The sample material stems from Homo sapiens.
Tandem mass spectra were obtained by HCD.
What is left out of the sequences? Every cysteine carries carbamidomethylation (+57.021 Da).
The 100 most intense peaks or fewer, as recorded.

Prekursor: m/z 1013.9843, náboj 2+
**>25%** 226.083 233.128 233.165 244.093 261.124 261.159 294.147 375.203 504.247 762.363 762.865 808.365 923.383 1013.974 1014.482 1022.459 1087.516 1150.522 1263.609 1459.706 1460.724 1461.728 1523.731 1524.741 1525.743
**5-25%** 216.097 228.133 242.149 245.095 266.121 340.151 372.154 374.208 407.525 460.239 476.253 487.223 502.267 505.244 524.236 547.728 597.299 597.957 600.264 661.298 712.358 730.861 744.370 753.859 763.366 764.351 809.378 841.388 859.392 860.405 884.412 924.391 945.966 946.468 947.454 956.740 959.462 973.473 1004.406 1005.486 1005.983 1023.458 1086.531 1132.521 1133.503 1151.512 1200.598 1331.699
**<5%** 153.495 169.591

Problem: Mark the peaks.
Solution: y2 = 294.147, y4 = 524.236, y5 = 661.298, y6 = 808.365, y7 = 923.383, y8 = 1022.459, y9 = 1150.522, y10 = 1263.609, y12 = 1523.731, y12^2 = 762.363, b2 = 261.159, b3 = 375.203, b4 = 504.247, b6 = 764.351, b8 = 1005.486, y4-CH4SO = 460.239, y5-CH4SO = 597.299, y6-CH4SO = 744.370, y7-CH4SO = 859.392, y9-H2O = 1132.521, y9-NH3 = 1133.503, y12-NH3^2 = 753.859, b4-NH3 = 487.223, b7-NH3 = 860.405, a2 = 233.165, a4 = 476.253, internal NE-CO = 216.097, internal NE-H2O = 226.083, internal LN = 228.133, internal PY-CO = 233.128, internal LQ = 242.149, internal NE = 244.093, internal PY = 261.124, internal PYL = 374.208, internal PYLQ = 502.267, internal NE isotope = 245.095, y12^2 isotope = 762.865, y12^2 2nd isotope = 763.366, y7 isotope = 924.391, y8 isotope = 1023.458, y12 isotope = 1524.741, y12 2nd isotope = 1525.743

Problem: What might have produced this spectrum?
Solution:
1. FLNEPYLQVDFHTEM[Oxidation]K, probability 99%

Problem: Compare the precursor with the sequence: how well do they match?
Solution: Against the calculated m/z of 1013.9826, the error is +1.7 ppm.

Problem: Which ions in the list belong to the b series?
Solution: b2, b3, b4, b6 and b8.

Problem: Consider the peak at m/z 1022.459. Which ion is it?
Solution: That's y8 at m/z 1022.459, in other words the last 8 residues (VDFHTEMK), charge 1+.